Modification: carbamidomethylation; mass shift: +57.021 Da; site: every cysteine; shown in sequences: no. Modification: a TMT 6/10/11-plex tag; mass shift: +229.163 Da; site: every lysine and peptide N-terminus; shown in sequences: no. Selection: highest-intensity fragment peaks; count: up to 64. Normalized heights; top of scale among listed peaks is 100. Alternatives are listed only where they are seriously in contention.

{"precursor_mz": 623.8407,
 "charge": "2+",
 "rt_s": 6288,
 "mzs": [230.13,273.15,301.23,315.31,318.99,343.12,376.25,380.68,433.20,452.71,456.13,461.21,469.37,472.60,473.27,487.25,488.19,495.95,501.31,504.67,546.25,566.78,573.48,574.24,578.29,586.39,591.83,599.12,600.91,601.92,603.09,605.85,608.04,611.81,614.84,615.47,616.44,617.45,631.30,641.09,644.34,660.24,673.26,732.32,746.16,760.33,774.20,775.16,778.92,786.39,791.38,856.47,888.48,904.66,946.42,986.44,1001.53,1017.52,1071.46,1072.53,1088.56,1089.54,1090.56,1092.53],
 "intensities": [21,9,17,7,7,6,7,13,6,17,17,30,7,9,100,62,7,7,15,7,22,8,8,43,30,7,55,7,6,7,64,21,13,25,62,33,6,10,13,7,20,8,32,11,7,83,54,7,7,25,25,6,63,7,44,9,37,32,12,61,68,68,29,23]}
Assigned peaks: {"487.25": "y4", "673.26": "y6 +GE", "786.39": "y7 +L", "946.42": "y8 +C", "301.23": "b1 +A", "461.21": "b2 +C", "574.24": "b3 +L", "631.30": "b4 +G", "760.33": "b5 +E", "888.48": "b6 +Q", "1001.53": "b7 +L", "1072.53": "b8 +A", "273.15": "a1", "433.20": "a2", "546.25": "a3", "732.32": "a5", "614.84": "precursor-H2O++", "488.19": "y4 isotope"}
Top hit: ACLGEQLAR (confident, 99%)
Modifications: only the fixed ones
Calculated monoisotopic mass: 1245.6702 Da
Error: -2.7 ppm
Residues the ladder does not order: none

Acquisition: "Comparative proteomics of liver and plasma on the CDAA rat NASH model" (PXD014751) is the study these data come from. Species: Rattus norvegicus. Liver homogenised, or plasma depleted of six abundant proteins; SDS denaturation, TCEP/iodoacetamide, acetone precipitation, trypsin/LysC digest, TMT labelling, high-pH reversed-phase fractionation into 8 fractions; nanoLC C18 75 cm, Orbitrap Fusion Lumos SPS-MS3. Conditions of this sample: strain: Han Wistar (RjHan:WI); time: 12 weeks on diet; diet: CDAA and CSAA animals mixed in one TMT plex. The protease used was trypsin. The fragmentation method was CID, and the measurements were made on Orbitrap Fusion Lumos. Fragment tolerance: 0.5 m/z.